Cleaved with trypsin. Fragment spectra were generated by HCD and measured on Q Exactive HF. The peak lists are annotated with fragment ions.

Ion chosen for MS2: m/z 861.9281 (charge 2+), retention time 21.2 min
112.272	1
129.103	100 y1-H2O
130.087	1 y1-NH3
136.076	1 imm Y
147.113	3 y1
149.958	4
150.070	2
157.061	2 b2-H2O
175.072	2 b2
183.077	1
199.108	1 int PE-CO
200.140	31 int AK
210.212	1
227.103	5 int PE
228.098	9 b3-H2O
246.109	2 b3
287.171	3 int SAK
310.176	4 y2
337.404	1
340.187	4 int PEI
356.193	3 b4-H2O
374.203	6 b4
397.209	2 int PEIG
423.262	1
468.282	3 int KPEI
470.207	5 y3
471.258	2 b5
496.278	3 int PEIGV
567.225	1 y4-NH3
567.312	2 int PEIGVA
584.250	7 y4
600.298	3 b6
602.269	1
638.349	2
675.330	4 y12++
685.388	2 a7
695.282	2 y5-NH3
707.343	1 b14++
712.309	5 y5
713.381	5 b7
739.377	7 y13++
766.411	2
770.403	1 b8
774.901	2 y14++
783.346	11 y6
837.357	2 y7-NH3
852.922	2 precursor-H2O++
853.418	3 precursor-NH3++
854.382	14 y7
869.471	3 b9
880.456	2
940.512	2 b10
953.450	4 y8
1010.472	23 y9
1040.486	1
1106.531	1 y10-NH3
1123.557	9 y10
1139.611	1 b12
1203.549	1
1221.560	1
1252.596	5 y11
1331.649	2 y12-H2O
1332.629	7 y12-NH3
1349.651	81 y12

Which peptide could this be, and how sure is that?
* SSAKPEIGVAAQNC(+57.02)YK (99%)

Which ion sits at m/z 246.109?
It is b3 at m/z 246.109: the first 3 residues (SSA), charge 1+.

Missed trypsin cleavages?
Missed cleavages: none.

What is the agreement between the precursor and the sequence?
Error in ppm: +0.6 (calculated m/z 861.9276).